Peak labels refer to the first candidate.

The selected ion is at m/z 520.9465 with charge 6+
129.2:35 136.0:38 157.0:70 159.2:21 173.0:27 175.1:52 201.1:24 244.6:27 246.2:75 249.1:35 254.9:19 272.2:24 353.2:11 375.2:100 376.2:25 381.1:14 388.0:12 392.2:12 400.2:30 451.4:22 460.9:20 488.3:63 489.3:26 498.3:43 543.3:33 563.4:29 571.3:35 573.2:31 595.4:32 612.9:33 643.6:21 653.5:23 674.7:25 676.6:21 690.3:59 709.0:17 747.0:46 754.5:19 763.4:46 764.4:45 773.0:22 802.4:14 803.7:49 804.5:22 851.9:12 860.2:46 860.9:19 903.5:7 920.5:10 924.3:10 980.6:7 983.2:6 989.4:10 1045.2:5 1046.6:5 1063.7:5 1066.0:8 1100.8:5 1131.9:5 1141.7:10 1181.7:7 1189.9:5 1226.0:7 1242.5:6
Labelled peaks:
175.1	y1 +R
246.2	y2 +A
375.2	y3 +E
488.3	y4 +L
244.6	y4++
159.2	b2 +AS
543.3	b5 +RLD
272.2	b5++
690.3	b6 +F
571.3	b10++
1242.5	b11 +T
747.0	b13++ +HL
803.7	b14++ +I
924.3	b16++ +LK
1189.9	b21++
157.0	y1-H2O
400.2	a4
860.2	b15++ or y23+++
376.2	y3 isotope
489.3	y4 isotope
Proposed sequence: ASRLDFHAQDTHLILKETETALAALEAR, very high, 99%
Modifications: none
Precursor mass error: -0.3 ppm
Source protein: Centrosomal protein of 170 kDa protein B (Cep170b, Q80U49)
Species: Mus musculus
Neutral mass: 3119.635 Da

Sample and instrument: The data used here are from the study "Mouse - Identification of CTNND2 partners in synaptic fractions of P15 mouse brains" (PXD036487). Taxonomy: Mus musculus. Sample conditions: strain: Swiss; material: brain synaptic membrane fraction; time: postnatal day 15. For digestion, trypsin was used. MS instrument: Orbitrap Fusion | fragmentation: HCD. MS2 resolution: low (0.5 m/z tolerance).